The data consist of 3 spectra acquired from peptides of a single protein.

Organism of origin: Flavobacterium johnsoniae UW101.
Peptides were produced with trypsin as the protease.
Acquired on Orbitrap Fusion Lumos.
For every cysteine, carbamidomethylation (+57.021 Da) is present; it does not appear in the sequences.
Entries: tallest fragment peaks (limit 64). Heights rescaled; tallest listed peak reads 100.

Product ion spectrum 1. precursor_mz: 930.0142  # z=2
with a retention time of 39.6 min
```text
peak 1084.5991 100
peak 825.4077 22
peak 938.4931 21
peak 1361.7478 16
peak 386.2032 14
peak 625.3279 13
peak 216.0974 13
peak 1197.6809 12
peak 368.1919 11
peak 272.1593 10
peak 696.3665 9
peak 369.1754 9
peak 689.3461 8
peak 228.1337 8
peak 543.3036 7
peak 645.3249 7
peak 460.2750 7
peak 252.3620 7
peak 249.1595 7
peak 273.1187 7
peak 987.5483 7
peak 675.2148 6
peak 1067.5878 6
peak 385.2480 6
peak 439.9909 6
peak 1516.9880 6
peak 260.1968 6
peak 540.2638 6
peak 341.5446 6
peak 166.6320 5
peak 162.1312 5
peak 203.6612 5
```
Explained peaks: 260.1968 y2 +LK, 460.2750 y4 +AE, 689.3461 y6 +ND, 987.5483 y9 +GLK, 1084.5991 y10 +P, 1197.6809 y11 +I, 228.1337 b2 +IN, 386.2032 b4 +TG, 368.1919 b4-H2O, 369.1754 b4-NH3, 645.3249 b6-NH3, 216.0974 NT internal, 272.1593 TGI internal, 273.1187 NTG internal, 625.3279 PGLKND internal
Proposed peptide: INTGIYIPGLKNDAELK (99%)

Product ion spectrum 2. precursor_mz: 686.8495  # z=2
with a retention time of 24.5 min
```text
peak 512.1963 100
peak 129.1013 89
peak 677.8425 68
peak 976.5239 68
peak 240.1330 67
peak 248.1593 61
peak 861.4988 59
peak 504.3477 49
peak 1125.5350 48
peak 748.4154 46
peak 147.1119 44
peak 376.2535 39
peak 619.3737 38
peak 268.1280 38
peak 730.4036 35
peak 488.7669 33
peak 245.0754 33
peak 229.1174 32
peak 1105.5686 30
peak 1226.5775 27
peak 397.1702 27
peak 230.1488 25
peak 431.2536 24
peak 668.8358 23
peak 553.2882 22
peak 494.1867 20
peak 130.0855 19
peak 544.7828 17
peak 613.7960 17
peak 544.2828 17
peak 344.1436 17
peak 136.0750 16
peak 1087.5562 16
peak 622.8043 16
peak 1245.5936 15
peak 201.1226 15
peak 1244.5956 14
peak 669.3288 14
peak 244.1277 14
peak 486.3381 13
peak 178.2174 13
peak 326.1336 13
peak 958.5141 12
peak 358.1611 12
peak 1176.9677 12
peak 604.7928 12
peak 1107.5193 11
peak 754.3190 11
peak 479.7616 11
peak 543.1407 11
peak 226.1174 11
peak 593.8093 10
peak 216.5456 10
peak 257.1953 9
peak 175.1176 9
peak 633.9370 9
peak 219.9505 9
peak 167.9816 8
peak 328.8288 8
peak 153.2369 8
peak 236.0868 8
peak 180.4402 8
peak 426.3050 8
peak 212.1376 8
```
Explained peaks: 147.1119 y1 +K, 248.1593 y2 +T, 376.2535 y3 +K, 504.3477 y4 +K, 619.3737 y5 +D, 748.4154 y6 +E, 861.4988 y7 +L, 431.2536 y7++, 976.5239 y8 +D, 488.7669 y8++, 1105.5686 y9 +E, 553.2882 y9++, 268.1280 b3 +[Gln->pyro-Glu]-QGV, 397.1702 b4 +E, 512.1963 b5 +D, 754.3190 b7 +LE, 1125.5350 b10 +DKK, 1226.5775 b11 +T, 613.7960 b11++, 129.1013 y1-H2O, 130.0855 y1-NH3, 230.1488 y2-H2O, 486.3381 y4-H2O, 730.4036 y6-H2O, 958.5141 y8-H2O, 479.7616 y8-H2O++, 1087.5562 y9-H2O, 544.2828 y9-H2O++, 494.1867 b5-H2O, 1107.5193 b10-H2O, 604.7928 b11-H2O++, 240.1330 a3, 677.8425 precursor-H2O++, 201.1226 VE-CO internal, 229.1174 VE internal, 244.1277 DK internal, 245.0754 ED internal, 257.1953 KK internal, 326.1336 VED-H2O internal, 344.1436 VED internal, 358.1611 EDL internal, 544.7828 y9-H2O++ M+1
Proposed peptide: [Gln->pyro-Glu]-QGVEDLEDKKTK (99%)

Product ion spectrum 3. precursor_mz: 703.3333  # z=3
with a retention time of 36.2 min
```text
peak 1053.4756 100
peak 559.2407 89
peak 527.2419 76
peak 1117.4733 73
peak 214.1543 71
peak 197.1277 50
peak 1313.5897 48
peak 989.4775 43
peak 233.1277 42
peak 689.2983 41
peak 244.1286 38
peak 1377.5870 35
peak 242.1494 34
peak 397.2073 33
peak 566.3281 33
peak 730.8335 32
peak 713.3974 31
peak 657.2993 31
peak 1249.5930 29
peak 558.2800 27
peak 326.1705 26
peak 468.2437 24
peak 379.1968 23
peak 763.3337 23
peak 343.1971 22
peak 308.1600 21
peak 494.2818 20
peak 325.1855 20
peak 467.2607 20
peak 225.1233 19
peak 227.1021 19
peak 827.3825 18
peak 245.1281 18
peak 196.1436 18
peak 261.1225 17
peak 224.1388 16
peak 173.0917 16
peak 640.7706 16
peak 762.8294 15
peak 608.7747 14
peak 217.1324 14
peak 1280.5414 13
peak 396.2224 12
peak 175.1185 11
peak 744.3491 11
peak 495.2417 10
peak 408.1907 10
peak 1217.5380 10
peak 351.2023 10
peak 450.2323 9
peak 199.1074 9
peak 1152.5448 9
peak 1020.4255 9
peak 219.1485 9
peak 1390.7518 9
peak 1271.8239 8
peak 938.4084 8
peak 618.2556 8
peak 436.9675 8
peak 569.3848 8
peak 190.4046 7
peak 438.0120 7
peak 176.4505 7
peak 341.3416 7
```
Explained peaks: 175.1185 y1 +R, 558.2800 y4 +HM[Oxidation]V, 744.3491 y6 +AD, 1020.4255 y8 +EM[Oxidation], 1117.4733 y9 +P, 559.2407 y9++, 1280.5414 y10 +Y, 640.7706 y10++, 1377.5870 y11 +P, 689.2983 y11++, 762.8294 y12++ +F, 242.1494 b2 +QL, 343.1971 b3 +T, 494.2818 y4-CH4SO, 827.3825 y7-CH4SO, 1053.4756 y9-CH4SO, 527.2419 y9-CH4SO++, 608.7747 y10-CH4SO++, 1313.5897 y11-CH4SO, 657.2993 y11-CH4SO++, 730.8335 y12-CH4SO++, 224.1388 b2-H2O, 225.1233 b2-NH3, 325.1855 b3-H2O, 326.1705 b3-NH3, 396.2224 b4-H2O, 397.2073 b4-NH3, 467.2607 b5-H2O, 468.2437 b5-NH3, 566.3281 b6-H2O, 713.3974 b7-H2O, 214.1543 a2, 173.0917 TA internal, 199.1074 PE-CO internal, 217.1324 FP-CO internal, 227.1021 PE internal, 233.1277 PY-CO internal, 244.1286 TAA internal, 245.1281 FP internal, 261.1225 PY internal, 408.1907 FPY internal, 763.3337 y12++ M+1
Proposed peptide: QLTAAVFPYPEM[Oxidation]ADHM[Oxidation]VR (99%)

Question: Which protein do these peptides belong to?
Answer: Hypothetical lipoprotein (Fjoh_2036, A5FIA1).

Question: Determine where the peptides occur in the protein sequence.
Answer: QLTAAVFPYPEMADHMVR (244-261), QGVEDLEDKKTK (294-305), INTGIYIPGLKNDAELK (306-322).

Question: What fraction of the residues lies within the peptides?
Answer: Coverage: 47 of 360 residues, 13%.